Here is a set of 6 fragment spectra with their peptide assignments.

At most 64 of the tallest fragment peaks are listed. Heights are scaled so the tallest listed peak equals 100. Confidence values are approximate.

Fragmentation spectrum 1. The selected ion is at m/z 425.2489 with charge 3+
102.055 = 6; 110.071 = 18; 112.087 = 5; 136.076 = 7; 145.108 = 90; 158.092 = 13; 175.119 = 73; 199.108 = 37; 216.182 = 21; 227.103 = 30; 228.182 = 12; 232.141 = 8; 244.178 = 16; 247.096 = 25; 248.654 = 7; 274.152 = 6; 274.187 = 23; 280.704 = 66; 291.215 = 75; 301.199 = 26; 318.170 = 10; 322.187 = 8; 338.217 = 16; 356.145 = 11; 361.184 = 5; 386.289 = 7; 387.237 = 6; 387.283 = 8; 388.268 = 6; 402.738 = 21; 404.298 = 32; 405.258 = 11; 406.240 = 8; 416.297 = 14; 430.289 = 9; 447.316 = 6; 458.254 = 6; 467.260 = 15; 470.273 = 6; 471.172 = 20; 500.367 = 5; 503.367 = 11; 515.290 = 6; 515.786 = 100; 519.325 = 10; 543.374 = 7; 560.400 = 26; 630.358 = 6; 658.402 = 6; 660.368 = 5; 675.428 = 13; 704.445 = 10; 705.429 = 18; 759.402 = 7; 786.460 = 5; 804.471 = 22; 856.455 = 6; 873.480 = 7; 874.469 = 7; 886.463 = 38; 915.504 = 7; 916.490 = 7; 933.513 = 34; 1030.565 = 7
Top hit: (itraq4)-VPEEDLK(itraq4)R (near certain)
Error: -2.6 ppm
Backbone bonds with an ion: 7 of 7
Protein's organism: Mus musculus
Stretches of unproven order: none
Annotated peaks: y1 = 175.119, y2 = 447.316, y3 = 560.400, y3++ = 280.704, y4 = 675.428, y4++ = 338.217, y5 = 804.471, y5++ = 402.738, y6 = 933.513, y6++ = 467.260, y7 = 1030.565, y7++ = 515.786, b1 = 244.178, b3 = 470.273, y1-NH3 = 158.092, y2-NH3 = 430.289, y3-NH3 = 543.374, y4-NH3 = 658.402, y5-H2O = 786.460, y6-H2O = 915.504, y6-NH3 = 916.490, y6-H2O++ = 458.254, a1 = 216.182, internal-PE-CO = 199.108, internal-PE = 227.103, internal-PEE = 356.145, internal-LK(itraq4) = 386.289, internal-PEED = 471.172, internal-EDLK(itraq4) = 630.358, internal-PEEDLK(itraq4) = 856.455, imm E = 102.055, imm R-NH3 = 112.087, intact tag = 145.108

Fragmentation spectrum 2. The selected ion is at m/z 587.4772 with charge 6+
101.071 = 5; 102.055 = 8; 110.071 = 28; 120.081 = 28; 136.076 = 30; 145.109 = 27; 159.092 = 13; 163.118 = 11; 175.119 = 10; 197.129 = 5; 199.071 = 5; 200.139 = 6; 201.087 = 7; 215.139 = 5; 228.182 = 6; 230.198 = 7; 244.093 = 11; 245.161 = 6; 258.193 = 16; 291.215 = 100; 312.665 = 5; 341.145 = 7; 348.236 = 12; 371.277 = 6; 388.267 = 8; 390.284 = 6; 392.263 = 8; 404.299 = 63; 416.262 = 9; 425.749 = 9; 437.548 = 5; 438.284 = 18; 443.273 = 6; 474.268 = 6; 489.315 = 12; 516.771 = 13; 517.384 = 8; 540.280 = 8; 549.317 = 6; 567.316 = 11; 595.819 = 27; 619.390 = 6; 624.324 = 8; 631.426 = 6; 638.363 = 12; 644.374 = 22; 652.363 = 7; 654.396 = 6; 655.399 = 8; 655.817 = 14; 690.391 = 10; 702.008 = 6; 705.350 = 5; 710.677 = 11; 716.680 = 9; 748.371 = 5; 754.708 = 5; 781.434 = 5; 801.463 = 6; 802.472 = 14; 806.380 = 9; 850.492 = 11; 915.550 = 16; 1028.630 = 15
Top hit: (itraq4)-TAVIDHHNYDVSDLGQHTLIVADTENLLK(itraq4) (very likely)
Error: -1.5 ppm
Backbone bonds with an ion: 12 of 28
Protein's organism: Mus musculus
Stretches of unproven order: T1-V3, I4-D5, H7-N8, Y9-D10, S12-D13, L14-T18, L19-E25
Annotated peaks: y1 = 291.215, y2 = 404.299, y3 = 517.384, y4 = 631.426, b3 = 416.262, b5 = 644.374, b6 = 781.434, b8++ = 516.771, b10++ = 655.817, b10+++ = 437.548, b11++ = 705.350, b13++ = 806.380, b18+++ = 716.680, a3 = 388.267, internal-TL-H2O = 197.129, internal-TL = 215.139, internal-EN = 244.093, imm Q = 101.071, imm E = 102.055, imm H = 110.071, imm Y = 136.076, intact tag = 145.109

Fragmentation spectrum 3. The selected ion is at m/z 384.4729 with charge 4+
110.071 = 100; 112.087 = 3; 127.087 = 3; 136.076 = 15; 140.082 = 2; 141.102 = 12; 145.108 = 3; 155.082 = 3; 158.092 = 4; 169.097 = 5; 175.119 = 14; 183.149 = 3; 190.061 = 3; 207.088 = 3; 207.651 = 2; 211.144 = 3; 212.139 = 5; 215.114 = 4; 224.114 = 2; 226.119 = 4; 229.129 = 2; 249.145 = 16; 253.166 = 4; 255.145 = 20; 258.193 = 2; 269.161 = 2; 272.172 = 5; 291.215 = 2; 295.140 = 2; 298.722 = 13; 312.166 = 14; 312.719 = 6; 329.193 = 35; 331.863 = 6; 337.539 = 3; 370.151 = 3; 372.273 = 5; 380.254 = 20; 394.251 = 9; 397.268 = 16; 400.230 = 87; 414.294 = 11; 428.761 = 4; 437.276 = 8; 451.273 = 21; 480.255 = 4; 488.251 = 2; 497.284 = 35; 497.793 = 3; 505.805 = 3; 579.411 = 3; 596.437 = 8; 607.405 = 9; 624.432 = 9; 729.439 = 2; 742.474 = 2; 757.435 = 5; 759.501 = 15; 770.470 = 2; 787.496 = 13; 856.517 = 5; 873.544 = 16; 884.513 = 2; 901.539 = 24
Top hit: (itraq4)-LRPLYNHPAGPR (near certain)
Error: -1.6 ppm
Backbone bonds with an ion: 10 of 11
Protein's organism: Mus musculus
Stretches of unproven order: P3-L4
Annotated peaks: y1 = 175.119, y2 = 272.172, y3 = 329.193, y4 = 400.230, y5 = 497.284, y5++ = 249.145, b1 = 258.193, b2 = 414.294, b2++ = 207.651, b4 = 624.432, b4++ = 312.719, b5 = 787.496, b5++ = 394.251, b6 = 901.539, b6++ = 451.273, y1-NH3 = 158.092, y2-NH3 = 255.145, y3-NH3 = 312.166, y5-NH3 = 480.255, b2-NH3 = 397.268, b4-NH3 = 607.405, b5-NH3 = 770.470, b6-NH3 = 884.513, a4 = 596.437, a5 = 759.501, a6 = 873.544, internal-GP-CO = 127.087, internal-PA-CO = 141.102, internal-GP = 155.082, internal-PA = 169.097, internal-PL-CO = 183.149, internal-PL = 211.144, internal-PAG = 226.119, internal-PLYN = 488.251, imm H = 110.071, imm R-NH3 = 112.087, imm Y = 136.076, intact tag = 145.108

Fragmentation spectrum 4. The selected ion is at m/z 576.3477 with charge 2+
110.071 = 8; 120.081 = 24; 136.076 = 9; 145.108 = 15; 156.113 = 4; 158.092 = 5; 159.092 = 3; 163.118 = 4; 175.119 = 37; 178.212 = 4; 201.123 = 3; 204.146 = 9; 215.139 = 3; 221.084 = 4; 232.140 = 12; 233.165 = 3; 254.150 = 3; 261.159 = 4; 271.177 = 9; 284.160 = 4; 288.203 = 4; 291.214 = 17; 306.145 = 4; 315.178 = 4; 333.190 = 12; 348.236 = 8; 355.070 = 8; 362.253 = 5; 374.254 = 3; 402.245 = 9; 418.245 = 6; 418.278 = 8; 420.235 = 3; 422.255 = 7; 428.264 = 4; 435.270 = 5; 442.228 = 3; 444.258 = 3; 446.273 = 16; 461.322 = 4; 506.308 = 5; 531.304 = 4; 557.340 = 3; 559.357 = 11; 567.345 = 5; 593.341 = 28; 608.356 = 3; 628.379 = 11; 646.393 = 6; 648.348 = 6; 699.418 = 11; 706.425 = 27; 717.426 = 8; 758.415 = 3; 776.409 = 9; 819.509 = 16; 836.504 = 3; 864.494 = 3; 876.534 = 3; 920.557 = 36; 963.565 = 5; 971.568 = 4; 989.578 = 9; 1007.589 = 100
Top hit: (itraq4)-STLLSAFLR (near certain)
Error: -2.0 ppm
Backbone bonds with an ion: 8 of 8
Protein's organism: Mus musculus
Stretches of unproven order: none
Annotated peaks: y1 = 175.119, y2 = 288.203, y3 = 435.270, y4 = 506.308, y5 = 593.341, y6 = 706.425, y7 = 819.509, y8 = 920.557, b1 = 232.140, b2 = 333.190, b3 = 446.273, b4 = 559.357, b5 = 646.393, b6 = 717.426, b7 = 864.494, y1-NH3 = 158.092, y2-NH3 = 271.177, y3-NH3 = 418.245, b2-H2O = 315.178, b3-H2O = 428.264, b5-H2O = 628.379, b6-H2O = 699.418, a1 = 204.146, a3 = 418.278, a7 = 836.504, parent-H2O++ = 567.345, internal-LS = 201.123, internal-TL = 215.139, internal-FL-CO = 233.165, internal-FL = 261.159, internal-SAF = 306.145, imm F = 120.081, intact tag = 145.108

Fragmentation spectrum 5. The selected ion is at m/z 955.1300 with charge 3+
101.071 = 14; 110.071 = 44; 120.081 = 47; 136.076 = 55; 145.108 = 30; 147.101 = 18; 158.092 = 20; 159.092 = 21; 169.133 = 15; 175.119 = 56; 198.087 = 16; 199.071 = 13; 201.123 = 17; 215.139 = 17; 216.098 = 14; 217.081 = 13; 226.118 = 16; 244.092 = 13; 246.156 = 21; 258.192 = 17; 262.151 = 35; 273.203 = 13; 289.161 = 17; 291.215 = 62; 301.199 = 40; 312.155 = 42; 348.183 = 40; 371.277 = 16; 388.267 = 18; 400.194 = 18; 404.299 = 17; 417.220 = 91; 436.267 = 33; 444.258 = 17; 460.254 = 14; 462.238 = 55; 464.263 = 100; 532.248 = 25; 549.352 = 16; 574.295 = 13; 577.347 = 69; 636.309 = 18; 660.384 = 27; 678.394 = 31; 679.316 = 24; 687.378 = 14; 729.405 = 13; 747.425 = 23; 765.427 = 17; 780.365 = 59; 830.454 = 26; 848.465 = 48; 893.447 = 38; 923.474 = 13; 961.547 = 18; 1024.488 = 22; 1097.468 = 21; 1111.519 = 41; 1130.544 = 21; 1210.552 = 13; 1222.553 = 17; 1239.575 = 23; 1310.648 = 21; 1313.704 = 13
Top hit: (itraq4)-GVYITSTLSEDNSIQSMITFDQGGR (near certain)
Error: -5.1 ppm
Backbone bonds with an ion: 16 of 24
Protein's organism: Mus musculus
Stretches of unproven order: G1-V2, T7-D11, N12-I14
Annotated peaks: y1 = 175.119, y3 = 289.161, y4 = 417.220, y5 = 532.248, y6 = 679.316, y7 = 780.365, y8 = 893.447, y9 = 1024.488, y10 = 1111.519, y11 = 1239.575, b2 = 301.199, b3 = 464.263, b4 = 577.347, b5 = 678.394, b6 = 765.427, b11 = 1310.648, y1-NH3 = 158.092, y4-NH3 = 400.194, y11-NH3 = 1222.553, b5-H2O = 660.384, b7-H2O = 848.465, b8-H2O = 961.547, a2 = 273.203, a3 = 436.267, a4 = 549.352, internal-QS-H2O = 198.087, internal-SE-H2O = 199.071, internal-LS = 201.123, internal-IT = 215.139, internal-QS = 216.098, internal-SE = 217.081, internal-DQ = 244.092, imm Q = 101.071, imm F = 120.081, imm Y = 136.076, intact tag = 145.108

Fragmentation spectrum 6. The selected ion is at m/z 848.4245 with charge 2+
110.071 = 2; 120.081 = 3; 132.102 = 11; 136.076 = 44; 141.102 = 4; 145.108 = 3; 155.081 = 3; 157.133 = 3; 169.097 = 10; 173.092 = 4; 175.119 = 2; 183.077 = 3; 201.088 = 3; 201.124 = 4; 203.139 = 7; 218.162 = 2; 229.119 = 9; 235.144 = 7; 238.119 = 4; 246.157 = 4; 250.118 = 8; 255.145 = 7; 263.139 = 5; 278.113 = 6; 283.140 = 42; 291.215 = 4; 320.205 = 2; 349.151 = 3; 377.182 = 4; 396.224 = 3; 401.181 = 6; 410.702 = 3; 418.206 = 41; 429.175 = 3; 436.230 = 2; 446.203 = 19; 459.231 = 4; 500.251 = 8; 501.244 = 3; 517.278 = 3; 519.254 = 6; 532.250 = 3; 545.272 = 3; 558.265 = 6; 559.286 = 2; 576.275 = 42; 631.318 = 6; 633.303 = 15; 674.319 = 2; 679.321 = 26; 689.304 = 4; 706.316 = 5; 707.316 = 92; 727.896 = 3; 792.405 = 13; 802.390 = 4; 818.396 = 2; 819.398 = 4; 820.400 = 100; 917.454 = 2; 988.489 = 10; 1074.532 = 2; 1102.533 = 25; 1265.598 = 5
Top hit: (itraq4)-TGDTGMLPANYVEAI (near certain)
Error: +2.2 ppm
Backbone bonds with an ion: 12 of 14
Protein's organism: Mus musculus
Stretches of unproven order: G2-D3, V12-E13
Annotated peaks: y1 = 132.102, y2 = 203.139, b1 = 246.157, b3 = 418.206, b4 = 519.254, b5 = 576.275, b6 = 707.316, b7 = 820.400, b8 = 917.454, b9 = 988.489, b10 = 1102.533, b11 = 1265.598, b4-H2O = 501.244, b5-H2O = 558.265, b6-H2O = 689.304, b7-H2O = 802.390, a1 = 218.162, a6 = 679.321, a7 = 792.405, a10 = 1074.532, internal-PA-CO = 141.102, internal-PA = 169.097, internal-EA-CO = 173.092, internal-EA-H2O = 183.077, internal-EA = 201.088, internal-VE-CO = 201.124, internal-VE = 229.119, internal-YV-CO = 235.144, internal-NY-CO = 250.118, internal-YV = 263.139, internal-NY = 278.113, internal-PAN = 283.140, internal-ANY = 349.151, internal-NYV = 377.182, internal-LPAN = 396.224, internal-PANY = 446.203, internal-PANYV = 545.272, internal-PANYVE = 674.319, imm Y = 136.076, intact tag = 145.108

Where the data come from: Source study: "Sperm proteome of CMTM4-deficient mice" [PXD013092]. Taxon: Mus musculus. Experimental condition: material: sperm; itraq mix: Cmtm4 knockout and wild type. Digested with trypsin. Recorded on Q Exactive.